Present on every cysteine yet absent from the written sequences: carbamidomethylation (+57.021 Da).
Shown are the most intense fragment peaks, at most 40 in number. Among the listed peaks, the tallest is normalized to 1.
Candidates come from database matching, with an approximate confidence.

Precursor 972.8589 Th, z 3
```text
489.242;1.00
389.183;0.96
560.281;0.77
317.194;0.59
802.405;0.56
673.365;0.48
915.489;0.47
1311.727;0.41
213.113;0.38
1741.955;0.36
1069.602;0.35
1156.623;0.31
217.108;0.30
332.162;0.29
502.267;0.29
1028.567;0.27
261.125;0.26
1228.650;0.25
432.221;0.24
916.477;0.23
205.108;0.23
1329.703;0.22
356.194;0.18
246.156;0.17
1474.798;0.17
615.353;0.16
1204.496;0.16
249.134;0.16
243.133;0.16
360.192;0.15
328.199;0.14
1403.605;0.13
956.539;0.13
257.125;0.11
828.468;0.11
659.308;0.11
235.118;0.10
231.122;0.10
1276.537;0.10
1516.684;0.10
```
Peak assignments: LE internal at 243.133, y2 at 246.156, GAGA internal at 257.125, y3 at 317.194, a5 at 328.199, b5 at 356.194, PVY internal at 360.192, y4 at 432.221, y5 at 489.242, y6 at 560.281, PVYLAA internal at 615.353, y7 at 673.365, y8 at 802.405, b9 at 828.468, y9 at 915.489, y10 at 1028.567, b12 at 1069.602, y12 at 1228.650, b14 at 1311.727, y13 at 1329.703, b15 at 1474.798, b18-H2O at 1741.955
Proposed peptides:
#1 VGAGAPVYLAAVLEYLTAEILELAGN[Deamidated]AAR, 0.98
Modified residues: deamidation on N26
Elemental formula: C133H214N32O41
Theoretical neutral mass: 2915.5644 Da
Precursor mass error: -3.3 ppm
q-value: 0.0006
Measured neutral mass: 2915.555 Da
Order not shown by the fragments: V1-A5, P6-L9, A10-V12, L13-E14, A18-E19, A28-R29

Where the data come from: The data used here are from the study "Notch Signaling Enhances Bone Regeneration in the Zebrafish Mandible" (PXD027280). Source species: Danio rerio. Conditions of this sample: material: regenerating mandible tissue. Enzyme: trypsin. Data were collected on Q Exactive HF. Peaks come from MaxQuant's processed lists, in which most multiply charged fragments are given as 1+.